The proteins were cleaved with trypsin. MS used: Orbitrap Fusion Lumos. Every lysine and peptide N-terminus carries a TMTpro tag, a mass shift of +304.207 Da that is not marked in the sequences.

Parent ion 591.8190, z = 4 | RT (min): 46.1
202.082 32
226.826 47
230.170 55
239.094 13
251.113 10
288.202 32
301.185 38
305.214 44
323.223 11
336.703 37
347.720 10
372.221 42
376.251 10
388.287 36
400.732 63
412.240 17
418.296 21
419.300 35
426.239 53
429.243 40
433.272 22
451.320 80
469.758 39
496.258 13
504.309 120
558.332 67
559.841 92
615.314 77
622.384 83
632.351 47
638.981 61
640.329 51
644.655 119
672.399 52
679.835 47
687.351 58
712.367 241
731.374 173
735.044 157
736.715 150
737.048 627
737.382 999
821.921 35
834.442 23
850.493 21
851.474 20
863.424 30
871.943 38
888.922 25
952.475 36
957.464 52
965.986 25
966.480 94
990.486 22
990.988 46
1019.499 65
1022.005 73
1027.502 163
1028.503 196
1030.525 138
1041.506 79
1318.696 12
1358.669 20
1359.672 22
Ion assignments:
451.320 y1 +K
622.384 y3 +GN
850.493 y5 +VE
632.351 y8^2 +QER
821.921 y11^2 +ESY
952.475 y14^2 +GGF
851.474 b5
426.239 b5^2
469.758 b6^2 +S
615.314 b8^2 +YQ
1358.669 b9 +E
679.835 b9^2
871.943 b12^2 +RVE
957.464 b14^2 +GN
558.332 b3-NH3
834.442 b5-NH3
863.424 b12-NH3^2
305.214 intact tag
1359.672 b9+i
Peptide call: RGGFESYQERVEGNK (confidence 90%)
Mods: only the fixed ones; Formula: C90[13C]14H164N26[15N]4O32; Error: -0.4 ppm; Backbone bonds with an ion: 10 of 14; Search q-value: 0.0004; Neutral mass: 2363.247 Da; Residues whose order the peaks leave open: G2-F4, V11-E12, G13-N14